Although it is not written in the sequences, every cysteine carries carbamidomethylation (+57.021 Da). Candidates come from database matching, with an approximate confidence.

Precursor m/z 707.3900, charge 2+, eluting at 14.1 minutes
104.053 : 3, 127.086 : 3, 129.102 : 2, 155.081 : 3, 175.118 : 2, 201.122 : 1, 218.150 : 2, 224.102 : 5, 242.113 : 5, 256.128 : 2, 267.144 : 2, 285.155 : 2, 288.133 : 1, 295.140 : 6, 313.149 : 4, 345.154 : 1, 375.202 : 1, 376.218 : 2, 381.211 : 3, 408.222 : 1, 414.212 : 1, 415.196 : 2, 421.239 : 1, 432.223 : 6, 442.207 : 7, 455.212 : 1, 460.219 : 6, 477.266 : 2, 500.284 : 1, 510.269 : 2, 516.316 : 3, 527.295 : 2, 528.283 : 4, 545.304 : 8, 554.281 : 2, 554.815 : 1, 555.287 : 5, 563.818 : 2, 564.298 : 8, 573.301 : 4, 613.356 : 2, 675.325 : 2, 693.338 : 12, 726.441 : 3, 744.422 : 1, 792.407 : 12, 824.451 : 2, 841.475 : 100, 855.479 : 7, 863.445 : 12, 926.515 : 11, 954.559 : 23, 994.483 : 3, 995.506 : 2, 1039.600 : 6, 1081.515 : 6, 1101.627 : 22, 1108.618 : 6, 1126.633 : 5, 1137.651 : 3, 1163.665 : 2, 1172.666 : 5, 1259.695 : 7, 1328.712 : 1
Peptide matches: {"GPSAFIPVEEVLR": "99%"}
Mods: none
Calculated mass: 1412.7664 Da
Share of listed intensity explained: 63%
Bonds covered: 8 of 12
What each peak is: 127.09: a2; 155.08: b2; 175.12: y1; 224.10: b3-18; 242.11: b3; 256.13: int PSA; 285.16: a4; 295.14: b4-18; 313.15: b4; 421.24: y7(2+); 432.22: a5; 442.21: b5-18; 455.21: int PVEE; 460.22: b5; 516.32: y4; 545.30: a6; 554.28: int PVEEV; 555.29: b6-18; 573.30: b6; 744.42: y6; 824.45: y7-17; 841.48: y7; 954.56: y8; 1101.63: y9; 1172.67: y10; 1259.70: y11

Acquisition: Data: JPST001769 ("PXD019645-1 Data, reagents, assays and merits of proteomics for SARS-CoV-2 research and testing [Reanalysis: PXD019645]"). Peptides were generated by digestion with trypsin. Acquired on Orbitrap Fusion Lumos.